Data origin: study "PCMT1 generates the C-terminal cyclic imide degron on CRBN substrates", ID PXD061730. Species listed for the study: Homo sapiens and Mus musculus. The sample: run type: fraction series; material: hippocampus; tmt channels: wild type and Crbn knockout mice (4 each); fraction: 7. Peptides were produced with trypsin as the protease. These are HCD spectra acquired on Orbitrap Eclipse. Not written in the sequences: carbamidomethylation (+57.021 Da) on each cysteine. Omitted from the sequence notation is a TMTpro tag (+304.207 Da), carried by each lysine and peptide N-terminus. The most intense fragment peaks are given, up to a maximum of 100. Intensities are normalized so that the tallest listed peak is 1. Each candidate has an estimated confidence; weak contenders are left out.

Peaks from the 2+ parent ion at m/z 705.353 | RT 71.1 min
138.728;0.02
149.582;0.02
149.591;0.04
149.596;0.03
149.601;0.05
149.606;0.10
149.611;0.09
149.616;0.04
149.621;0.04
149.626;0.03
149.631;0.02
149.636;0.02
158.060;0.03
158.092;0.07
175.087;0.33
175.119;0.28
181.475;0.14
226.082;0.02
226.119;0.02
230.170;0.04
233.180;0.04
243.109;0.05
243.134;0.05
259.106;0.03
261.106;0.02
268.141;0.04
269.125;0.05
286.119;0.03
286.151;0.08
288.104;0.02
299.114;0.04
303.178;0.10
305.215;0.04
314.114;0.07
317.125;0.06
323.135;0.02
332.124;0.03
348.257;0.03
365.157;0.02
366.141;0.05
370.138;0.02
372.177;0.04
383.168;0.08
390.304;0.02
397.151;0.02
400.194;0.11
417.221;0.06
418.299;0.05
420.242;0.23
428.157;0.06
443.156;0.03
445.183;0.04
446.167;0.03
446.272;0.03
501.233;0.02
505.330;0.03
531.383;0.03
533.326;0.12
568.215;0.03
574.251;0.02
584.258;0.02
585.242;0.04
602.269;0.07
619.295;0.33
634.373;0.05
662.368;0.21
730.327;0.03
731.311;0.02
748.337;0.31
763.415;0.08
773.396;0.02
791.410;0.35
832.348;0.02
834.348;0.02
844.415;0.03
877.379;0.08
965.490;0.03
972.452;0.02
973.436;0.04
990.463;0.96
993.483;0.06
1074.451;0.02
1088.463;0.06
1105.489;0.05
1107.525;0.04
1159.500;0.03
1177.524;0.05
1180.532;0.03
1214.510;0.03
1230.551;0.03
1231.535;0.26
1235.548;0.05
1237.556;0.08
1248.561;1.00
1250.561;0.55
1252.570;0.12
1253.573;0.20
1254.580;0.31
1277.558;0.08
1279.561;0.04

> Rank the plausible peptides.
DLEEW(ox)NQR
ID confidence: 90%

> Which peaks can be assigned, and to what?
[(175.119, "y1+"), (303.178, "y2+"), (417.221, "y3+"), (619.295, "y4+"), (748.337, "y5+"), (877.379, "y6+"), (990.463, "y7+"), (420.242, "b1+"), (533.326, "b2+"), (662.368, "b3+"), (791.410, "b4+"), (993.483, "b5+"), (1107.525, "b6+"), (158.092, "y1-NH3+"), (286.151, "y2-NH3+"), (400.194, "y3-NH3+"), (602.269, "y4-NH3+"), (730.327, "y5-H2O+"), (731.311, "y5-NH3+"), (972.452, "y7-H2O+"), (973.436, "y7-NH3+"), (773.396, "b4-H2O+"), (505.330, "a2+"), (634.373, "a3+"), (763.415, "a4+"), (965.490, "a5+"), (243.109, "internal NQ"), (243.134, "internal LE"), (314.114, "internal EW(ox)-H2O"), (317.125, "internal W(ox)N"), (332.124, "internal EW(ox)"), (372.177, "internal LEE"), (428.157, "internal EW(ox)N-H2O"), (445.183, "internal W(ox)NQ"), (446.167, "internal EW(ox)N"), (574.251, "internal LEEW(ox)"), (305.215, "tag ion")]

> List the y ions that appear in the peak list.
y1, y2, y3, y4, y5, y6 and y7.

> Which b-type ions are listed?
b1, b2, b3, b4, b5 and b6.